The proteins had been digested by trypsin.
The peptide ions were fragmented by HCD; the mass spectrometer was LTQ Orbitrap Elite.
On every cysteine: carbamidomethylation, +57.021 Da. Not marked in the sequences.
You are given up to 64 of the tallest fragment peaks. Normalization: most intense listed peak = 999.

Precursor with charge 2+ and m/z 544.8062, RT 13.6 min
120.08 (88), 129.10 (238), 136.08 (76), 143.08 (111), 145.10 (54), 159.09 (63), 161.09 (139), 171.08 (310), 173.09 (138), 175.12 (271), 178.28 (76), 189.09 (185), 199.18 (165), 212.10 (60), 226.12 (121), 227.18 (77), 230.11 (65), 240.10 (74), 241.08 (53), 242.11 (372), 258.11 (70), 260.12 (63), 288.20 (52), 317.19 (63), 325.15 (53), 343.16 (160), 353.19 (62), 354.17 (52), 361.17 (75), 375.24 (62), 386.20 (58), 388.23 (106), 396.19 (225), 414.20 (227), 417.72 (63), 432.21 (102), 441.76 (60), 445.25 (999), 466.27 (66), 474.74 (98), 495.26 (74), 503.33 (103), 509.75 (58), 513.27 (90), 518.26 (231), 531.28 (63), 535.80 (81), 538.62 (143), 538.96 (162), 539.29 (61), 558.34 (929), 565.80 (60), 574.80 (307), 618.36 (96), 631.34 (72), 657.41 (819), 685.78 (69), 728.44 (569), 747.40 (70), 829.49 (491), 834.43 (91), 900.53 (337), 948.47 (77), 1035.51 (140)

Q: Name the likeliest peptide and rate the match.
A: STATAVLGAAAR
Match confidence: almost certain

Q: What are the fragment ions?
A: 445.25: y5, 558.34: y6, 657.41: y7, 728.44: y8, 829.49: y9, 242.11: b3-H2O, 900.53: y10, 171.08: b2-H2O, 175.12: y1, 414.20: b5-H2O, 189.09: b2, 343.16: b4-H2O, 161.09: a2, 173.09: TA internal, 143.08: AA internal, 388.23: y4, 432.21: b5, 513.27: b6-H2O, 535.80: prec-H2O++, 361.17: b4, 260.12: b3, 317.19: y3, 531.28: b6, 441.76: y10-H2O++, 145.10: TA-CO internal

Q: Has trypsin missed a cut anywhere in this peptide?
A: It has none.

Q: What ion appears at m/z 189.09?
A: m/z 189.09: b2, the first 2 residues (ST), charge 1+.